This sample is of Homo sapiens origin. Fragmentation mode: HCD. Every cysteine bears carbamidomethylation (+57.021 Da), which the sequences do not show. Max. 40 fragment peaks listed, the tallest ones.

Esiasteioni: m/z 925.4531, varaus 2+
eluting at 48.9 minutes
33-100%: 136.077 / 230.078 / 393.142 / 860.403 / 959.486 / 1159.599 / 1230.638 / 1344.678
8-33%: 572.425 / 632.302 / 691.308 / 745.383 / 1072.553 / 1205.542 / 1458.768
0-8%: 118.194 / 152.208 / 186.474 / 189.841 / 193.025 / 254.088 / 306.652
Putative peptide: NDYINASLVDIEEAQR - confident
PTMs: none
Calculated mass: 1848.8854 Da
Cleavages seen: 8 of 15
Taxon: Homo sapiens
Measured neutral mass: 1848.892 Da
Peak identities: 393.14 b3; 1159.60 y10; 959.49 y8; 1344.68 y12; 136.08 imm. Y; 230.08 b2; 1230.64 y11; 745.38 y6; 691.31 b6; 632.30 y5